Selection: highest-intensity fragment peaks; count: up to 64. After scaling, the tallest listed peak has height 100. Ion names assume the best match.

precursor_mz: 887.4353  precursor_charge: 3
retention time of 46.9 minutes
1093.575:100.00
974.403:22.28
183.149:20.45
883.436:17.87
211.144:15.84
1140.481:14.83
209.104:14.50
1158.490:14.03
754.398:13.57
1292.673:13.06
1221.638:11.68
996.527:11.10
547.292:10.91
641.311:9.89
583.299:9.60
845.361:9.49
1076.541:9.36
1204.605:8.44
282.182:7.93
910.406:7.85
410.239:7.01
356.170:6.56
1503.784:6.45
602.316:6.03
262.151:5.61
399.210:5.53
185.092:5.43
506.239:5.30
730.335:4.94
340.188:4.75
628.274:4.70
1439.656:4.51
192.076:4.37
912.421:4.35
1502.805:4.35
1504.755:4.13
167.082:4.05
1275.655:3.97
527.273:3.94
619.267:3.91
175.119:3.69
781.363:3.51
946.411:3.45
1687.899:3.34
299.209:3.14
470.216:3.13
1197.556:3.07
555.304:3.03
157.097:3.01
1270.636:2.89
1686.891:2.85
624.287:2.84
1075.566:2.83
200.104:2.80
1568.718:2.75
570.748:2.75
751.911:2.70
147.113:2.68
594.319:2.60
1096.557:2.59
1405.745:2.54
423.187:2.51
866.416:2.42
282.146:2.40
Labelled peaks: [(175.119, "y1"), (262.151, "y2"), (399.210, "y3"), (527.273, "y4"), (641.311, "y5"), (754.398, "y6"), (883.436, "y7"), (996.527, "y8"), (1093.575, "y9"), (547.292, "y9^2+"), (1221.638, "y10"), (1292.673, "y11"), (1405.745, "y12"), (1502.805, "y13"), (751.911, "y13^2+"), (1686.891, "y15"), (209.104, "b2"), (356.170, "b3"), (470.216, "b5"), (583.299, "b6"), (730.335, "b7"), (845.361, "b8"), (423.187, "b8^2+"), (974.403, "b9"), (1158.490, "b11"), (628.274, "b12^2+"), (1439.656, "b14"), (624.287, "y5-NH3"), (866.416, "y7-NH3"), (1075.566, "y9-H2O"), (1076.541, "y9-NH3"), (1204.605, "y10-NH3"), (602.316, "y10-H2O^2+"), (1275.655, "y11-NH3"), (781.363, "b8-CH4SO"), (910.406, "b9-CH4SO"), (1140.481, "b11-H2O"), (570.748, "b11-H2O^2+"), (619.267, "b12-H2O^2+"), (555.304, "a6"), (946.411, "a9"), (157.097, "int(PS-CO)"), (167.082, "int(PS-H2O)"), (183.149, "int(PL-CO)"), (185.092, "int(PS)"), (200.104, "int(AQ)"), (211.144, "int(PL)"), (282.146, "int(PSP)"), (282.182, "int(PLA)"), (340.188, "int(PLE)"), (410.239, "int(PLAQ)"), (1687.899, "y15 iso1")]
Ranked matches:
1) AHFGGIM(ox)DEPSPLAQPLELNQHSR, 99%
Elemental formula: C115H178N34O37S | Calculated monoisotopic mass: 2659.2813 Da | Backbone bonds with an ion: 20 of 23 | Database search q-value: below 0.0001 | From protein: Isoform 4 of Acetyl-CoA carboxylase 1 (ACACA, Q13085-4) | Residues: 32-55 | Protein's organism: Homo sapiens

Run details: The sample originates from Homo sapiens. Sample conditions: strain: A549; material: cells; extract: streptavidin pull-down of biotinylated proteins. For digestion, trypsin was used. Spectra from Q Exactive HF, fragmentation method HCD.